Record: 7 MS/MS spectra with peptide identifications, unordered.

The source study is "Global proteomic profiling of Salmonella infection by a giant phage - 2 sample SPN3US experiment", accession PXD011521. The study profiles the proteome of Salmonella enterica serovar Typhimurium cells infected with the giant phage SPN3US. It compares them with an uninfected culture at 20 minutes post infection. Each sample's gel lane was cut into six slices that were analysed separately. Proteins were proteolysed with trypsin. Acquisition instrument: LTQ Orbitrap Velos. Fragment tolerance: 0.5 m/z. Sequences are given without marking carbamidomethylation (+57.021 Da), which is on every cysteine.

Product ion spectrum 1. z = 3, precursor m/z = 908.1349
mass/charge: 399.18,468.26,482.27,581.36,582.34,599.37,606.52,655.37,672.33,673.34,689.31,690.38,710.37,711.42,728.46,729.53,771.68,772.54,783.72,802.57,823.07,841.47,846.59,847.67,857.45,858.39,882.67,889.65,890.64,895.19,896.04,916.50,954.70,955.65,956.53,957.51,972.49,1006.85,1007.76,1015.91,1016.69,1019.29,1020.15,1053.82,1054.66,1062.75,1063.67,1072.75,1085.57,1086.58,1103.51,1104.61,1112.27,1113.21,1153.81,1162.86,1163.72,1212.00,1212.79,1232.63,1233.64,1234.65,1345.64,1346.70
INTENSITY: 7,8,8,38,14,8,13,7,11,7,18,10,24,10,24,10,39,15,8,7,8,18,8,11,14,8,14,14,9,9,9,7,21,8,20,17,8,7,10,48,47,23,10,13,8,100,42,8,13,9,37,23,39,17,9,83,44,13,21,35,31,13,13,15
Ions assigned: 606.52 (y(10)++); 783.72 (y(13)++ +QIL); 847.67 (y(14)++ +Q); 954.70 (y(16)++ +TL); 1019.29 (y(17)++ +E); 1062.75 (y(18)++ +S); 1112.27 (y(19)++ +V); 1162.86 (y(20)++ +T); 1212.00 (y(21)++ +V); 399.18 (b(4)); 599.37 (b(6) +TV); 916.50 (b(9) +SET); 802.57 (y(21)-H2O+++); 482.27 (b(5)-H2O); 581.36 (b(6)-H2O); 582.34 (b(6)-H2O isotope)
Top candidate: GELVTVSETLQQILDNHNYPQPVK
P(correct): 0.90
Error: -5.3 ppm

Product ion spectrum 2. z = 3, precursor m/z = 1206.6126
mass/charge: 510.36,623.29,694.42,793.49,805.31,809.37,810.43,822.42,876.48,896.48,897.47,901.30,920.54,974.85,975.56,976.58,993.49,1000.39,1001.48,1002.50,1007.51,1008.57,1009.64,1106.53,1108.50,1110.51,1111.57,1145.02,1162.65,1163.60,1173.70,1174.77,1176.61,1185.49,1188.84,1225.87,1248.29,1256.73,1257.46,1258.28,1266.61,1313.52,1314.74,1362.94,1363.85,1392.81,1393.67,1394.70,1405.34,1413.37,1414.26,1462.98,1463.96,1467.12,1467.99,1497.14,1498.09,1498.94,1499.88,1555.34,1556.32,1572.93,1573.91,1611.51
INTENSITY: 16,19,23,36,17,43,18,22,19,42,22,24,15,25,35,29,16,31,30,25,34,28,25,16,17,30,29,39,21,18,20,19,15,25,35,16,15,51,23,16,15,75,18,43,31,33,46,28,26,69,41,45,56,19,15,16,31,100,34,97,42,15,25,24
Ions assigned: 809.37 (y(7)); 896.48 (y(8) +S); 1110.51 (y(10) +TL); 1266.61 (y(12) +GV); 1162.65 (y(21)++); 1256.73 (y(23)++ +TS); 1313.52 (y(24)++ +L); 1362.94 (y(25)++ +V); 1413.37 (y(26)++ +T); 1462.98 (y(27)++ +V); 1498.09 (y(28)++ +A); 1611.51 (y(30)++ +LI); 1145.02 (y(32)+++ +PL); 510.36 (b(5)); 694.42 (b(7) +IA); 793.49 (b(8) +V); 993.49 (b(10) +TV); 1176.61 (b(22)++); 1405.34 (b(27)++); 876.48 (b(9)-H2O); 623.29 (b(6) or y(5)-H2O); 975.56 (y(27)+++ or b(10)-H2O); 1106.53 (b(11) or y(31)-H2O+++); 810.43 (y(7) isotope); 897.47 (y(8) isotope)
Top candidate: DAPLLIAVTVLTSM(+15.99)ETSDLHDLGVTLSPAEHAER
P(correct): 0.90
Error: -3.7 ppm

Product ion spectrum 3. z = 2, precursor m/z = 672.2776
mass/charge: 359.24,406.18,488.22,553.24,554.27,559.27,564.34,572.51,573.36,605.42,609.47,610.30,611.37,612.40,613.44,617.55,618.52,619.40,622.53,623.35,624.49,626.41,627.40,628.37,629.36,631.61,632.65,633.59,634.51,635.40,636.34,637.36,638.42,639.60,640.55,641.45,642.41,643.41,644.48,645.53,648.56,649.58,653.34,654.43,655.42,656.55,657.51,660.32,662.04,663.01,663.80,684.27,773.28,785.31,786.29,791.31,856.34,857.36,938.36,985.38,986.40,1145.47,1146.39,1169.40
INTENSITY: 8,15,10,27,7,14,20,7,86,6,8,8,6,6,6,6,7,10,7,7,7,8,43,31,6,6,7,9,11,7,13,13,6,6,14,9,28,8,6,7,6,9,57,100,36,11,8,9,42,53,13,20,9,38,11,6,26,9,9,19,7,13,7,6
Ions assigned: 406.18 (y(3) +CAR); 553.24 (y(4) +M(+15.99)); 684.27 (y(5) +M); 785.31 (y(6) +T); 856.34 (y(7) +A); 985.38 (y(8) +E); 1145.47 (y(9) +C); 573.36 (y(9)++); 359.24 (b(3) +VVC); 488.22 (b(4) +E); 559.27 (b(5) +A); 660.32 (b(6) +T); 791.31 (b(7) +M); 938.36 (b(8) +M(+15.99)); 1169.40 (b(10) +CA); 564.34 (y(9)-H2O++); 773.28 (b(7)-H2O); 663.01 (precursor-H2O++); 554.27 (y(4) isotope); 786.29 (y(6) isotope); 857.36 (y(7) isotope); 986.40 (y(8) isotope); 1146.39 (y(9) isotope)
Top candidate: VVCEATMM(+15.99)CAR
P(correct): 0.99
Error: -7.1 ppm

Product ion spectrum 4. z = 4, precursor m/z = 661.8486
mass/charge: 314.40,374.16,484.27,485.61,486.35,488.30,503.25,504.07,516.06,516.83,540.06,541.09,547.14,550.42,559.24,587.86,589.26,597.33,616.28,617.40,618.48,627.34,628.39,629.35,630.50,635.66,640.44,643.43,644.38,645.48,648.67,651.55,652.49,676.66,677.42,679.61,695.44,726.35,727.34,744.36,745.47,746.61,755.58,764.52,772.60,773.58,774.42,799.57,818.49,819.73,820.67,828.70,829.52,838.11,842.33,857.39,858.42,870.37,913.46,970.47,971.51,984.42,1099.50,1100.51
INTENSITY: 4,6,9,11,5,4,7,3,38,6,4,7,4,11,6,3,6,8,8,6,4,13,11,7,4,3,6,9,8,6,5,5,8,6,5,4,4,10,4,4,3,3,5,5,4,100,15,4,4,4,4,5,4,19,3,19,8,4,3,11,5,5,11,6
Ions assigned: 589.26 (y(5)); 643.43 (y(12)++); 773.58 (y(14)++ +PY); 516.06 (y(14)+++); 838.11 (y(15)++ +E); 484.27 (b(5)); 597.33 (b(6) +L); 726.35 (b(7) +E); 857.39 (b(8) +M); 970.47 (b(9) +I); 1099.50 (b(10) +E); 550.42 (b(10)++); 727.34 (b(7) isotope); 858.42 (b(8) isotope); 971.51 (b(9) isotope); 1100.51 (b(10) isotope)
Top candidate: LAAEVLEMIEPYIKPGVTTGELDR
P(correct): 0.90
Error: -6.7 ppm

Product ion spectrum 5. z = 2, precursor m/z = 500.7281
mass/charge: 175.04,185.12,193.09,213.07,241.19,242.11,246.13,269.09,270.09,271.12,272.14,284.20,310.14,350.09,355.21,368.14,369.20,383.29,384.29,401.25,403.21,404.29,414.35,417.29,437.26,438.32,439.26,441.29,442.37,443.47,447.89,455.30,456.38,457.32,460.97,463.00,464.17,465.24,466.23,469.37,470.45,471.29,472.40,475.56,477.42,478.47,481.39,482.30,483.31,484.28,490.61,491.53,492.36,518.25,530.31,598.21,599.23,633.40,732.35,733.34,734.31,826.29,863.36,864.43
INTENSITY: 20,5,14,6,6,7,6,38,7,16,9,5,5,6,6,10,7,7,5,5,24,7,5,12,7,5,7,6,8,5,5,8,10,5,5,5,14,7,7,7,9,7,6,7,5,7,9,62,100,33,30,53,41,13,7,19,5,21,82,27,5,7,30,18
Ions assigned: 175.04 (y(1) +R); 403.21 (y(3) +VE); 518.25 (y(4) +D); 633.40 (y(5) +D); 732.35 (y(6) +V); 863.36 (y(7) +M); 269.09 (b(2) +HM); 368.14 (b(3) +V); 483.31 (b(4) +D); 598.21 (b(5) +D); 826.29 (b(7) +VE); 350.09 (b(3)-H2O); 241.19 (a(2)); 491.53 (precursor-H2O++); 404.29 (y(3) isotope); 484.28 (b(4) isotope); 599.23 (b(5) isotope); 733.34 (y(6) isotope); 864.43 (y(7) isotope)
Top candidate: HMVDDVER
P(correct): 0.99
Error: -2.7 ppm

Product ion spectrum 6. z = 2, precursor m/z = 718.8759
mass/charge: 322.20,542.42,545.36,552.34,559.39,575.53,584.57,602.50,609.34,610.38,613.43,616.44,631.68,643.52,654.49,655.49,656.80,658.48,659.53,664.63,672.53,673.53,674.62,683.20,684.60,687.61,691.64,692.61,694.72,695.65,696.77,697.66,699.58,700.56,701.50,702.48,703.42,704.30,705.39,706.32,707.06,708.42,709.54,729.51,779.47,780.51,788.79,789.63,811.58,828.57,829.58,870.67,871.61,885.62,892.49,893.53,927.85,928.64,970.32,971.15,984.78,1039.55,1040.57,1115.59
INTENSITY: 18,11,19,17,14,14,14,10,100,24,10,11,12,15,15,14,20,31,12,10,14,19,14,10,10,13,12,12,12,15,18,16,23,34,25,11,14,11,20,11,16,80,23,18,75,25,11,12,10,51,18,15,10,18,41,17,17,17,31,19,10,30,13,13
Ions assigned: 322.20 (y(2) +FR); 552.34 (y(4) +DD); 609.34 (y(5) +G); 708.42 (y(6) +V); 779.47 (y(7) +A); 892.49 (y(8) +L); 1039.55 (y(9) +F); 584.57 (y(10)++ +Q); 545.36 (b(5)); 658.48 (b(6) +L); 729.51 (b(7) +A); 828.57 (b(8) +V); 885.62 (b(9) +G); 1115.59 (b(11) +DD); 811.58 (b(8)-NH3); 610.38 (y(5) isotope); 659.53 (b(6) isotope); 709.54 (y(6) isotope); 780.51 (y(7) isotope); 829.58 (b(8) isotope); 893.53 (y(8) isotope); 1040.57 (y(9) isotope)
Top candidate: LGVQFLAVGDDFR
P(correct): 0.99
Error: -6.1 ppm

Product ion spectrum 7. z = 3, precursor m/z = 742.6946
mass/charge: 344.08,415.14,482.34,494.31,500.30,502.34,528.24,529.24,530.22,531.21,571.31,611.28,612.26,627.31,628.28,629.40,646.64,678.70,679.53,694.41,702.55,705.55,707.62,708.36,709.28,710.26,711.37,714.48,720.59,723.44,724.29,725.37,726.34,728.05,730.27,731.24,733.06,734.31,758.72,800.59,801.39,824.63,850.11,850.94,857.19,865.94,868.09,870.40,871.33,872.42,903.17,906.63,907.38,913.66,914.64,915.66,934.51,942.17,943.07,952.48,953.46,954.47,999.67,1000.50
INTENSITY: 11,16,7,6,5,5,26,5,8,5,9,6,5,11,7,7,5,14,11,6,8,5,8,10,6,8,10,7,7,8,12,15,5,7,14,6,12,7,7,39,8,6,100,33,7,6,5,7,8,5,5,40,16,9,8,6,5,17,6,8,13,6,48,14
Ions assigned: 678.70 (y(10)++); 800.59 (y(12)++ +NE); 850.11 (y(13)++ +V); 906.63 (y(14)++ +I); 942.17 (y(15)++ +A); 999.67 (y(16)++ +D); 344.08 (b(3) +DLD); 415.14 (b(4) +A); 528.24 (b(5) +I); 627.31 (b(6) +V); 870.40 (b(8) +NE); 724.29 (b(7)-NH3); 529.24 (b(5) isotope)
Top candidate: DLDAIVNEPLHYDWEQLR
P(correct): 0.90
Error: -6.0 ppm